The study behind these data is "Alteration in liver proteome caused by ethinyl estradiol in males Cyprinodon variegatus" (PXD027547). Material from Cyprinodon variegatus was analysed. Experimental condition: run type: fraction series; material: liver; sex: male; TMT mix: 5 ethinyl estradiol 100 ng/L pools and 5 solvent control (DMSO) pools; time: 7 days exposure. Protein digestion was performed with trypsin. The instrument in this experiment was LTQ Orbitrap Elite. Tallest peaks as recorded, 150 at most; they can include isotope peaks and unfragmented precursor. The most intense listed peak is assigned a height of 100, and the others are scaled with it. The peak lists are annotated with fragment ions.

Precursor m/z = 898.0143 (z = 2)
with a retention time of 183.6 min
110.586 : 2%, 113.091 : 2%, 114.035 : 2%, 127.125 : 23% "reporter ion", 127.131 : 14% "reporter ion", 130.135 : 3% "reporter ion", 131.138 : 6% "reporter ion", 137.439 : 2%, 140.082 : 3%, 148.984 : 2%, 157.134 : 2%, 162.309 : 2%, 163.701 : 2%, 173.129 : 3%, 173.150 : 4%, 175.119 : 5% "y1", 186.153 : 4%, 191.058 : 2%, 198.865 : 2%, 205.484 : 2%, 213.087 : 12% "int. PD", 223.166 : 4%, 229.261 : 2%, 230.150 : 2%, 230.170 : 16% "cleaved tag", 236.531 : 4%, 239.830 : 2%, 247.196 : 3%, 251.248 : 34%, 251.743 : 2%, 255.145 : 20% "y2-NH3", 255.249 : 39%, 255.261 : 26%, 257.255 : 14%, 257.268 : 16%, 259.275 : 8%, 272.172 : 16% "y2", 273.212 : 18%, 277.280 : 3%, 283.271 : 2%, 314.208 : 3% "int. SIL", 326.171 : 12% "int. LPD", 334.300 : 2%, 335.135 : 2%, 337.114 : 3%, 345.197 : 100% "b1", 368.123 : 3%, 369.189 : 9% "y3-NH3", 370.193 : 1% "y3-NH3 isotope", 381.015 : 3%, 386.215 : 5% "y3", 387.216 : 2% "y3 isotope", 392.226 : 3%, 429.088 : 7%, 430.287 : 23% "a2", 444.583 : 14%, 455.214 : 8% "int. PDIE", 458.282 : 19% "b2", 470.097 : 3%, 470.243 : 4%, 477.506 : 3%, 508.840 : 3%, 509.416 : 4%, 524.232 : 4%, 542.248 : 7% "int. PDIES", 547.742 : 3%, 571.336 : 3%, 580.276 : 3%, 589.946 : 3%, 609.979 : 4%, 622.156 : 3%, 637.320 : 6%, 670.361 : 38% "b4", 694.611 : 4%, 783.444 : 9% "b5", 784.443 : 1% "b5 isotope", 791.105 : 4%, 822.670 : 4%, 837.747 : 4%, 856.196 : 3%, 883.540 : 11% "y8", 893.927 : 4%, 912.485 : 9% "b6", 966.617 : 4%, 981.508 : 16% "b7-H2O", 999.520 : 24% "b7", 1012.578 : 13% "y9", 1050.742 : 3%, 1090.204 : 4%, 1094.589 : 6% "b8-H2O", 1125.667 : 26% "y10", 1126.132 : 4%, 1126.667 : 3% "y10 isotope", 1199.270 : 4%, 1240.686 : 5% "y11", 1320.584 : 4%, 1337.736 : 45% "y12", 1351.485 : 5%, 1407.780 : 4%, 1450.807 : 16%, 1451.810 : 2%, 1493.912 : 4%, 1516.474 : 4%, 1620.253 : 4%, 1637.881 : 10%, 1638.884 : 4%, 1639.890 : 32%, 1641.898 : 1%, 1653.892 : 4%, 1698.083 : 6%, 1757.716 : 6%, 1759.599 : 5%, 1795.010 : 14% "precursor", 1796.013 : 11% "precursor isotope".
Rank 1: [TMT6plex]-DLPDIESILALNPR
Certainty: high
Calculated monoisotopic mass: 1794.0090 Da
Mass error: +2.8 ppm
Explained intensity: 54%
Backbone bonds with an ion: 10 of 13
Protein match: Dihydropyrimidine dehydrogenase [NADP(+)] (A0A3Q2ED11)
Taxon: Cyprinodon variegatus
Stretches of unproven order: I8-L11